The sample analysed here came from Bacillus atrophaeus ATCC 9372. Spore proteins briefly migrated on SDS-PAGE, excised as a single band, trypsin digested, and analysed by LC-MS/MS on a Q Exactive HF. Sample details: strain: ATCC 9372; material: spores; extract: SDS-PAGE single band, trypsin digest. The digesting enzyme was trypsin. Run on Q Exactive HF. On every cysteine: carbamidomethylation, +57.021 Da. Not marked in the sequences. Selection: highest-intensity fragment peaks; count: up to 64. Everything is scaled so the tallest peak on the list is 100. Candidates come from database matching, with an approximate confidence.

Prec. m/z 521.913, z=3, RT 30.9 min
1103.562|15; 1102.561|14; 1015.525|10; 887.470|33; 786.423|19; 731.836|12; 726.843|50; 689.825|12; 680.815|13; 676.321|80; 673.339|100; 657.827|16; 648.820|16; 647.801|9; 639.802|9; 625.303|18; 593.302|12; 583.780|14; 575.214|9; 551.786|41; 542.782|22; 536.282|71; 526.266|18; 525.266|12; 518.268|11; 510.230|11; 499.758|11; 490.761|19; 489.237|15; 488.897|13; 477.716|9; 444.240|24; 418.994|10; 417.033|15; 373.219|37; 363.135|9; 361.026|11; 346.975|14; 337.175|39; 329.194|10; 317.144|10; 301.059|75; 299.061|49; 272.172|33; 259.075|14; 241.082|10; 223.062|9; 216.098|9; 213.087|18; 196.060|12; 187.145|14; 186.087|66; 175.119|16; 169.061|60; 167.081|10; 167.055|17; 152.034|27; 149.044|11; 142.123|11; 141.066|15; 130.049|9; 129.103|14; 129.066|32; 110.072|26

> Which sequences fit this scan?
GQEM[+15.9949]SQTIHYTPR
Match probability: 99%

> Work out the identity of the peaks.
673.339 (y5); 536.282 (y4); 186.087 (b2); 169.061 (b2-NH3); 551.786 (y9++); 337.175 (y5++); 373.219 (y3); 272.172 (y2); 887.470 (y7); 110.072 (Imm-H); 444.240 (y7++); 542.782 (y9-H2O++); 786.423 (y6); 625.303 (y10++); 657.827 (y11-CH4SO++); 175.119 (y1); 1103.562 (y9 iso1); 1102.561 (y9); 680.815 (y11-H2O++); 689.825 (y11++); 593.302 (y10-CH4SO++); 499.758 (y8-NH3++); 518.268 (y4-H2O); 1015.525 (y8); 317.144 (internal SQT); 216.098 (internal SQ); 363.135 (internal M[+15.9949]SQ)

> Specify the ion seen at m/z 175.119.
The identity of the m/z 175.119 peak is y1: the last residue (R), charge 1+.